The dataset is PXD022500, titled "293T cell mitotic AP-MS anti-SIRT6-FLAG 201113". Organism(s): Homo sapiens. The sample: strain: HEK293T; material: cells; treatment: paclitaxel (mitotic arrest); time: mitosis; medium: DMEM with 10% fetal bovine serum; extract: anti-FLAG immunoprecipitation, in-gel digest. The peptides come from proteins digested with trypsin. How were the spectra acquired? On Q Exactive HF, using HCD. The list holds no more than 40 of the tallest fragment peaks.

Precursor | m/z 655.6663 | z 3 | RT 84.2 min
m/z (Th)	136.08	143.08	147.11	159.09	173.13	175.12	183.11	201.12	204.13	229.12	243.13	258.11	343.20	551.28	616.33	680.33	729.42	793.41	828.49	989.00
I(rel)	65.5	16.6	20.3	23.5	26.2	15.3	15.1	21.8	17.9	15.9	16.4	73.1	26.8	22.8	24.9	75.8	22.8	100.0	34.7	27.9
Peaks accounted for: 143.08 b2, 147.11 y1, 159.09 W immonium, 173.13 int. SL-CO, 183.11 int. SL-H2O, 201.12 int. SL, 204.13 y2, 229.12 int. DI, 243.13 int. IE, 258.11 b3, 551.28 y5, 616.33 y6-CH4SO, 680.33 y6, 729.42 y7-CH4SO, 793.41 y7
ID: AADIWSLGC[Carbamidomethyl]VVIEM[Oxidation]VTGK
Estimated confidence: 0.90
Alternative assignments: none close
Mods: carbamidomethylation on C9 and oxidation on M14
Molecular formula: C86H141N21O27S2
Theoretical neutral mass: 1963.9747 Da
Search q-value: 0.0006
From protein: Mitogen-activated protein kinase kinase kinase 4 (MAP3K4, Q9Y6R4)
Location: 1525-1542
Observed mass: 1963.977 Da
Order not fixed by the main ion series: I4-V11, M14-T16